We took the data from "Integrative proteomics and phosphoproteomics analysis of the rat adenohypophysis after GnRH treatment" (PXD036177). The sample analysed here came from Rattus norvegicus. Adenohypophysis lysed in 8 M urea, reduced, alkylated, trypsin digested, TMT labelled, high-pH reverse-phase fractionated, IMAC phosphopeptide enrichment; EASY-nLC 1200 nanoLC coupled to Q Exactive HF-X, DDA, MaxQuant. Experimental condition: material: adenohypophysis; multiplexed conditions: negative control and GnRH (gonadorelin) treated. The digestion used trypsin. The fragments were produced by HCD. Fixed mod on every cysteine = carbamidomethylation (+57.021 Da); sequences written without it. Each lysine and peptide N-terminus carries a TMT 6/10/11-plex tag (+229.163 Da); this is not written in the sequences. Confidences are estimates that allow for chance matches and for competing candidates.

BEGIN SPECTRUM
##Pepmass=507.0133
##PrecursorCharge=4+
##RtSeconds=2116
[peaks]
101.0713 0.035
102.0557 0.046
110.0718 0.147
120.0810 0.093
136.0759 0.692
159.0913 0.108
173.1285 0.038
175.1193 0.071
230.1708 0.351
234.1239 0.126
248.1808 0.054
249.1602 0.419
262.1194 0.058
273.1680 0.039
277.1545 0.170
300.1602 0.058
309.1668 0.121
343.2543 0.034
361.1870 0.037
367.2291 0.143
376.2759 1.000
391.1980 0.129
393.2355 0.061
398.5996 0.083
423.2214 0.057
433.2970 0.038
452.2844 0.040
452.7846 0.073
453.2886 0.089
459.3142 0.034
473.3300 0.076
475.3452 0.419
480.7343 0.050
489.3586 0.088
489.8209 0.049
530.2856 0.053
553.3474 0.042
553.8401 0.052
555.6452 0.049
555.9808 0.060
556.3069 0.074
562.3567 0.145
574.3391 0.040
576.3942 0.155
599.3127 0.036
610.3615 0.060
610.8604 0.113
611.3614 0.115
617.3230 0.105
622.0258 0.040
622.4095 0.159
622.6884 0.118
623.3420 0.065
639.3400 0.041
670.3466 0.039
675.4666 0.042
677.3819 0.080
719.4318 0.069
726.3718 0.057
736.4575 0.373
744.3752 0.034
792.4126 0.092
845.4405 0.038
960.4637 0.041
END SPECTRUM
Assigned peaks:
  102.0557 Imm-E
  136.0759 Imm-Y
  230.1708 tag ion
  376.2759 y1
  393.2355 b1
  489.3586 y2
  556.3069 b2
  576.3942 y3
  639.3400 b3-H2O
  675.4666 y4
  726.3718 b4-H2O
  744.3752 b4
Peptide: YYTSASGDEM(+15.99)VSLK (0.99)
Theoretical neutral mass: 2024.0178 Da
Residues the ladder does not order: T3-S4, A5-M10
Probably mixed in: HYSLDDWK, charge 3, m/z 507.94; its peaks: y2 562.3567, b3 617.3230, y3 677.3819, y4 792.4126, b5 845.4405, b6 960.4637